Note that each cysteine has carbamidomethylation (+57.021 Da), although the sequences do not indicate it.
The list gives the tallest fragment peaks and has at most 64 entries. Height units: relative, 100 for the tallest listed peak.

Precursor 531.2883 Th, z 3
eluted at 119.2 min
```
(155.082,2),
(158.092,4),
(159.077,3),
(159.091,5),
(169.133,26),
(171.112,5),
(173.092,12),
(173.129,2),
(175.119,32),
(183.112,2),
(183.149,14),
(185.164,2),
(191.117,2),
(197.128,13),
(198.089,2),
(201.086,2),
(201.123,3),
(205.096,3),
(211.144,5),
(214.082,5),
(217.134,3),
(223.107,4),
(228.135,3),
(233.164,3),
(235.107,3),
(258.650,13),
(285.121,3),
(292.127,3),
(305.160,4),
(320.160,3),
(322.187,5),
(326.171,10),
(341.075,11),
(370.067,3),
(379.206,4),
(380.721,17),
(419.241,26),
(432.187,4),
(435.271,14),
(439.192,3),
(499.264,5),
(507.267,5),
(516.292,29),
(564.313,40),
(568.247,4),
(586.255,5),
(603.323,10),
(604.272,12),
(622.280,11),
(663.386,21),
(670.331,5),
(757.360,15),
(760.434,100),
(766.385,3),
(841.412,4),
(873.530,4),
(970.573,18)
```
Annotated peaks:
- 175.119: y1+ +R
- 322.187: y2+ +F
- 435.271: y3+ +L
- 564.313: y4+ +E
- 663.386: y5+ +V
- 760.434: y6+ +P
- 380.721: y6++
- 970.573: y8+ +PL
- 173.092: b2+ +TA
- 320.160: b3+ +F
- 622.280: b7+
- 158.092: y1-NH3+
- 305.160: y2-NH3+
- 155.082: b2-H2O+
- 604.272: b7-H2O+
- 159.077: int SA
- 169.133: int PV-CO
- 183.149: int PL-CO
- 197.128: int PV
- 211.144: int PL
- 235.107: int FS
- 292.127: int FSG
- 326.171: int PVE
Peptide candidates:
* TAFSGSAPLPVELFR (prob. 99%)
Modifications: none | Molecular formula: C74H114N18O21 | Precursor error: +1.6 ppm | Cleavages seen: 9 of 14 | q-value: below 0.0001 | Protein: AMP-binding enzyme (SPO3003, Q5LP47) | Residues: 340-354 | Organism: Ruegeria pomeroyi | Order taken from the database: T1-A2, S4-A7, P8-L9

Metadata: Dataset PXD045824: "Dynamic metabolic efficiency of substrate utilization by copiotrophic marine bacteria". Species listed for the study: Alteromonas macleodii and Ruegeria pomeroyi DSS-3. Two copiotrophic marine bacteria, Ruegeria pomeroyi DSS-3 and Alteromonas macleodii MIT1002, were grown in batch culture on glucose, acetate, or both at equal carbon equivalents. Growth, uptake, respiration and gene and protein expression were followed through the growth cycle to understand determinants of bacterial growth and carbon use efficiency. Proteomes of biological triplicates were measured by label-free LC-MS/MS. Recorded for this sample: strain: DSS-3; material: cells; medium: acetate. Protease: trypsin. The spectra were recorded on Orbitrap Fusion.